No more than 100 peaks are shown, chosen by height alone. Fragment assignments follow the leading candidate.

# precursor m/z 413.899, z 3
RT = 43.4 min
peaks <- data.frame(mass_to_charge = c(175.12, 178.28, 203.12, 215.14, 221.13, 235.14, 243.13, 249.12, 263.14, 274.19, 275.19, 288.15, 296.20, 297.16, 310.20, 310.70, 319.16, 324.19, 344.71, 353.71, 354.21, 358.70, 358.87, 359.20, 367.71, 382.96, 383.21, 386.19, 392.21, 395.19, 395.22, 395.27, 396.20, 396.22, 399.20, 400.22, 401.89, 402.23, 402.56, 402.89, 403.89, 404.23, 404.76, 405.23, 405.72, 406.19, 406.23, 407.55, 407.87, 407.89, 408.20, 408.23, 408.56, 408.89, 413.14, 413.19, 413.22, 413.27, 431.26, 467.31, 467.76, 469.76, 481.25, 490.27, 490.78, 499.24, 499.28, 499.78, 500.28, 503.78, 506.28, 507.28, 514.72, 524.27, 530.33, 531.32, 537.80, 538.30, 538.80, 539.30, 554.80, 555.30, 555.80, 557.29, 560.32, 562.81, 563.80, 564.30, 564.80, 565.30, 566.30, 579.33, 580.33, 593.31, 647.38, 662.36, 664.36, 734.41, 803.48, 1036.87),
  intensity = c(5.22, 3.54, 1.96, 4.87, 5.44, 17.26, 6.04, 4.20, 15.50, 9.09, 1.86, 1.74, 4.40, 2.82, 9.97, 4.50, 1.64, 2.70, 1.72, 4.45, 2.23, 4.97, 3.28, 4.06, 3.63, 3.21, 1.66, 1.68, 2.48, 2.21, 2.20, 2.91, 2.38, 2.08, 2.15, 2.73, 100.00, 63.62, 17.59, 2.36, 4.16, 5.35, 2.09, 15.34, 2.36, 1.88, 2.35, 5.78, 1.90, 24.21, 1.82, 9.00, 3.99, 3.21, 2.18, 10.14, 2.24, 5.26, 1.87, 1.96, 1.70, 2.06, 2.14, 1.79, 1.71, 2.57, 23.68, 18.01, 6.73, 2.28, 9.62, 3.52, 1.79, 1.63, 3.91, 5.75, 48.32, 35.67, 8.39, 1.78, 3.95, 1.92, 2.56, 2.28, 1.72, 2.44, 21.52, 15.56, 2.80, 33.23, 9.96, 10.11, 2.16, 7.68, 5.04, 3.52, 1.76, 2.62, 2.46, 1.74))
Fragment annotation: 175.12 = y1, 203.12 = y3^2, 215.14 = a2, 243.13 = b2, 274.19 = y2, 275.19 = y2 M+1, 288.15 = y5-H2O^2, 297.16 = y5^2, 324.19 = b5^2, 358.70 = b6-H2O^2, 359.20 = b6-H2O^2 M+1, 367.71 = b6^2, 405.23 = y3, 406.23 = y3 M+1, 407.89 = precursor-H2O^3, 408.23 = precursor-H2O^3 M+1, 408.56 = precursor-H2O^3 M+2, 408.89 = precursor-H2O^3 M+3, 490.27 = y8-H2O^2, 490.78 = y8-H2O^2 M+1, 499.28 = y8^2, 499.78 = y8^2 M+1, 500.28 = y8^2 M+2, 506.28 = y4, 507.28 = y4 M+1, 554.80 = y9-H2O^2, 555.30 = y9-H2O^2 M+1, 555.80 = y9-H2O^2 M+2, 563.80 = y9^2, 564.30 = y9^2 M+1, 564.80 = y9^2 M+2, 593.31 = y5, 647.38 = b5, 734.41 = b6
Likeliest peptide: LEKLYSTMVR
How sure: 99%
Formula: C55H94N14O16S
Theoretical neutral mass: 1238.6693 Da
Cleavages seen: 7 of 9
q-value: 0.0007
Protein: AT-rich interactive domain-containing protein 1A (Arid1a, A2BH40)
Protein's organism: Mus musculus

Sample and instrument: Source organism: Mus musculus. Conditions of this sample: strain: mouse embryonic stem cells; material: nuclear extract; treatment: DSSO cross-linking; extract: anti-ARID1A immunoprecipitation, high-pH reversed-phase fractionated. The digest was prepared with trypsin. Acquisition: CID on Orbitrap Fusion Lumos.